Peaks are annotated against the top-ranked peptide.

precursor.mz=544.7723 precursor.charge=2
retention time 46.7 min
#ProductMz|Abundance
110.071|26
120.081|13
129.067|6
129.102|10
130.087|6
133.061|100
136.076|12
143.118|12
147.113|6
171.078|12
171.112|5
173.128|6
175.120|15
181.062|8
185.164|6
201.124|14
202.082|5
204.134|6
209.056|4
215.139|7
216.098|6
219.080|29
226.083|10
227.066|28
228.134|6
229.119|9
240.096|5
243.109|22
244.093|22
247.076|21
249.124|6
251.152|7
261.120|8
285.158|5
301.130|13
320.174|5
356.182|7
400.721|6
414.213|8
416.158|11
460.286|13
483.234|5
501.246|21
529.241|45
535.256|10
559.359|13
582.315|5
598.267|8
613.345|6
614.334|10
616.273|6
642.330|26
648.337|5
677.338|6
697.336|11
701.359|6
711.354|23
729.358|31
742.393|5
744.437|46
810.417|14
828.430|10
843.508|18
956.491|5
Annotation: 133.06 = y1 +N | 261.12 = y2 +Q | 229.12 = b2 +LD | 529.24 = b4 +YH | 642.33 = b5 +I | 729.36 = b6 +S | 828.43 = b7 +V | 956.49 = b8 +Q | 243.11 = y2-H2O | 244.09 = y2-NH3 | 711.35 = b6-H2O | 356.18 = b6-H2O^2+ | 810.42 = b7-H2O | 201.12 = a2 | 501.25 = a4 | 614.33 = a5 | 701.36 = a6 | 228.13 = internal VQ | 251.15 = internal HI | 301.13 = internal YH | 414.21 = internal YHI | 416.16 = internal DYH | 110.07 = imm. H | 136.08 = imm. Y
Hits:
1) LDYHISVQN - 99%
Chemical formula: C48H73N13O16 | Theoretical neutral mass: 1087.5298 Da | Mass error: +0.2 ppm | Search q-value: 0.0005 | Source protein: ATP synthase peripheral stalk subunit b, mitochondrial (ATP5PB, P24539) | Species: Homo sapiens | Specificity: one end was not made by the enzyme

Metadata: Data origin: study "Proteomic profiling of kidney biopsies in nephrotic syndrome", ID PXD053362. The sample was sourced from Homo sapiens. Sample details: material: laser-microdissected kidney biopsy tissue (FFPE); clinical group: idiopathic nephrotic syndrome. Proteolysis: trypsin. For these measurements the instrument was Orbitrap Exploris 480 and fragmentation was done by HCD.